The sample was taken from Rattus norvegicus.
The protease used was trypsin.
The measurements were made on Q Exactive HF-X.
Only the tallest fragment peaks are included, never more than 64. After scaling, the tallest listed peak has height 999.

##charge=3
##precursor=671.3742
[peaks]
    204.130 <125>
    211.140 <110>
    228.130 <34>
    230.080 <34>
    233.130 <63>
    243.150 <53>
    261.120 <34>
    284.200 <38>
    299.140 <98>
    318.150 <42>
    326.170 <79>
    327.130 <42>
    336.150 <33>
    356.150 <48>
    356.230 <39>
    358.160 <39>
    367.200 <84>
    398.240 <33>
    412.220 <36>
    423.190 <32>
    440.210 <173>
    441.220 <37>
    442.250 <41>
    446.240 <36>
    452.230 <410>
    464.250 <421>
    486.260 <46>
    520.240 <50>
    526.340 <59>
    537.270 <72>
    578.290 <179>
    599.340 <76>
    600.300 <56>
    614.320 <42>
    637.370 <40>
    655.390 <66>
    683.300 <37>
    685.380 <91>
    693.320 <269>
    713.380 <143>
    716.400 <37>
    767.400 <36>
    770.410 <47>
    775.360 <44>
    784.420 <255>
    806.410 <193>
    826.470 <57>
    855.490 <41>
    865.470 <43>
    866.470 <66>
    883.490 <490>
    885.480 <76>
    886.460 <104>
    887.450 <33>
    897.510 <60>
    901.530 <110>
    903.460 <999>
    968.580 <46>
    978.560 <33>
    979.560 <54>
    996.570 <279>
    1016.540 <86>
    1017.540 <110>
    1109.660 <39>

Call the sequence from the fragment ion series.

Since the precursor at m/z 671.3742 has charge 3+, its neutral mass is 2011.101 Da.

Beginning at water plus a proton (19.018), read the y ions from the C-terminus:
y(n) 367.200: +348.182 = a stretch of undetermined residues
y(n) 464.250: +97.050 = P
y(n) 578.290: +114.040 = N
y(n) 693.320: +115.030 = D
y(n) 806.410: +113.090 = L/I
y(n) 903.460: +97.050 = P
y(n) 1016.540: +113.080 = L/I
End of the y ladder to MH+: 995.57 = a stretch of undetermined residues

b ladder (N-terminus first), start = proton (1.007):
b(n) 284.200: +283.193 = a stretch of undetermined residues
b(n) 398.240: +114.040 = N
b(n) 526.340: +128.100 = K
b(n) 655.390: +129.050 = E
b(n) 784.420: +129.030 = E
b(n) 883.490: +99.070 = V
b(n) 996.570: +113.080 = L/I
b(n) 1109.660: +113.090 = L/I

Partial sequence: <283.193>NKEEVLLPLDNP<348.182>. Mass does not tell L from I, so L stands for either.

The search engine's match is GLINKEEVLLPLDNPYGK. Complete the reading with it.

283.193: GLI, 283.190 by calculation
348.182: YGK, 348.180 by calculation
The whole peptide comes to 2011.099 Da, against 2011.101 measured.

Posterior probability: 0.99
Labelled peaks:
- y3, 367.20
- y4, 464.25
- y5, 578.29
- y6, 693.32
- y7, 806.41
- y8, 903.46
- y8++, 452.23
- y9, 1016.54
- b3, 284.20
- b4, 398.24
- b5, 526.34
- b6, 655.39
- b7, 784.42
- b8, 883.49
- b8++, 442.25
- b9, 996.57
- b10, 1109.66
- y4-H2O, 446.24
- b6-H2O, 637.37
- b7-NH3, 767.40
- b8-H2O, 865.47
- b8-NH3, 866.47
- b9-H2O, 978.56
- b9-NH3, 979.56
- a8, 855.49
- a9, 968.58
- int(PLD), 326.17
- int(DNP), 327.13
- int(INK), 356.23
- int(EEV), 358.16
- int(KEEV), 486.26
- int(PLDNP), 537.27
- y9 iso1, 1017.54